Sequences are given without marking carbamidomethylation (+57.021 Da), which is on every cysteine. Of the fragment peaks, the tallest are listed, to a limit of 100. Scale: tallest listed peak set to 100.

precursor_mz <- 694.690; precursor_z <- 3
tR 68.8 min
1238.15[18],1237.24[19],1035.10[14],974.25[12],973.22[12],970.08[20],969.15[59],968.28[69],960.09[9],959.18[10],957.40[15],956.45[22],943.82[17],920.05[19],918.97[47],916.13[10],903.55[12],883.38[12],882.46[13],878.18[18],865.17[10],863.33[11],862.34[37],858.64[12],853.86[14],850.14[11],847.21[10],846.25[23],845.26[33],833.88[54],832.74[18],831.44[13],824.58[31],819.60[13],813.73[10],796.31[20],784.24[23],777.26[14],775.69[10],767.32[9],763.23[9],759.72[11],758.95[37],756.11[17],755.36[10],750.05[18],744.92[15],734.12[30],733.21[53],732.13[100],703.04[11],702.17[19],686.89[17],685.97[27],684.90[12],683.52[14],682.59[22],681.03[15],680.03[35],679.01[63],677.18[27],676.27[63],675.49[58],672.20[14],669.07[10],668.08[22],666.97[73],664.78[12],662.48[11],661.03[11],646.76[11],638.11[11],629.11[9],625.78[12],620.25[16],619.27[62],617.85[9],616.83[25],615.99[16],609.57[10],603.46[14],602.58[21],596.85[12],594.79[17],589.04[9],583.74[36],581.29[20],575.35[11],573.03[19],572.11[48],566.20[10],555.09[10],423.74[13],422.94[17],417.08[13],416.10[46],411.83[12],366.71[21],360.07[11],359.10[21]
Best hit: AVGYM[Oxidation]VAQCLGAICGVGLVK
Match confidence: very likely
Lower-ranked matches: none
Modifications: oxidation on M5; Backbone bonds with an ion: 11 of 19; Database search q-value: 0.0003; Residues the ladder does not order: A1-V2, G3-L10
Annotated peaks:
m/z 359.10: y_3
m/z 416.10: y_4
m/z 417.08: y_4 13C
m/z 555.09: b_10²⁺ or y_6-NH3
m/z 572.11: y_6
m/z 573.03: y_6 13C
m/z 583.74: b_11²⁺
m/z 619.27: b_12²⁺
m/z 676.27: b_13²⁺
m/z 732.13: y_7
m/z 733.21: y_7 13C
m/z 784.24: b_15²⁺
m/z 833.88: b_16²⁺
m/z 845.26: y_8
m/z 862.34: b_17²⁺
m/z 916.13: y_9
m/z 918.97: b_18²⁺
m/z 956.45: y_18²⁺
m/z 968.28: b_19²⁺
m/z 973.22: y_10
m/z 1237.24: b_12
m/z 1238.15: b_12 13C

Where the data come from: Protein cleavage by trypsin. Fragmentation: CID. MS2 resolution: low (0.5 m/z tolerance).